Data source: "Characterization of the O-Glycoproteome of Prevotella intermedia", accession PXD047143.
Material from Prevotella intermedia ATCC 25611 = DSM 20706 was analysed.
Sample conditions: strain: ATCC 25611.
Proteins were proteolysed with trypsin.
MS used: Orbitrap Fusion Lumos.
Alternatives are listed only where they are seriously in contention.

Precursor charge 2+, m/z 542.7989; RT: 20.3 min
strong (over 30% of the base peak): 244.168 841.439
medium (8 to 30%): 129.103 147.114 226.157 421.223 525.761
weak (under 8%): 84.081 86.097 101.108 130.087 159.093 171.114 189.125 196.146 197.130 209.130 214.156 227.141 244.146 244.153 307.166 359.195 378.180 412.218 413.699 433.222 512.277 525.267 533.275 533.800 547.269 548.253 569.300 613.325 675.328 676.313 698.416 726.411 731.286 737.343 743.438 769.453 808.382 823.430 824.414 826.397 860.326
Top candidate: RFAHTIDPK
Assignment confidence: 99%
PTMs: none
Theoretical neutral mass: 1083.5825 Da
Backbone bonds with an ion: 5 of 8
Observed mass: 1083.583 Da
Peak annotations: 147.114 -> y(1); 244.168 -> y(2); 359.195 -> y(3); 512.277 -> b(4); 613.325 -> b(5); 307.166 -> b(5)++; 726.411 -> b(6); 841.439 -> b(7); 421.223 -> b(7)++; 129.103 -> y(1)-H2O; 130.087 -> y(1)-NH3; 226.157 -> y(2)-H2O; 227.141 -> y(2)-NH3; 823.430 -> b(7)-H2O; 824.414 -> b(7)-NH3; 412.218 -> b(7)-H2O++; 698.416 -> a(6); 533.800 -> parent-H2O++; 84.081 -> immonium K-NH3; 86.097 -> immonium L/I; 101.108 -> immonium K